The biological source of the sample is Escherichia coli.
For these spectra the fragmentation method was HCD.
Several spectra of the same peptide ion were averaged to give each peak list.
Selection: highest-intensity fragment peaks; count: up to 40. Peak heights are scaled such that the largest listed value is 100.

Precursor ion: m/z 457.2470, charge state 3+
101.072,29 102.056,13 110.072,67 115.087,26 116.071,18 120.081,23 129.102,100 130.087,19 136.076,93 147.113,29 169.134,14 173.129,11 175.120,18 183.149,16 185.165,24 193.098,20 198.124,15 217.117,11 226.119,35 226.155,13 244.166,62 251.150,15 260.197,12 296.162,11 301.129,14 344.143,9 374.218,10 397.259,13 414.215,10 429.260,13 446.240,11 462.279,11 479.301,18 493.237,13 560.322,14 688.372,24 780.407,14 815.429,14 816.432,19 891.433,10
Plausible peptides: {"KLGYQGYYHLK": 0.99}
PTMs: none
Calculated mass: 1368.7190 Da
Explained intensity: 46%
Residues whose order the peaks leave open: K1-Y4, G6-Y7
What each peak is: {"101.07": "Q immonium", "110.07": "H immonium", "129.10": "y(1)-H2O+", "130.09": "y(1)-NH3+", "136.08": "Y immonium", "147.11": "y(1)+", "260.20": "y(2)+", "397.26": "y(3)+", "414.22": "int YHL", "462.28": "b(4)+", "560.32": "y(4)+", "780.41": "y(6)+", "891.43": "y(7)-NH3+"}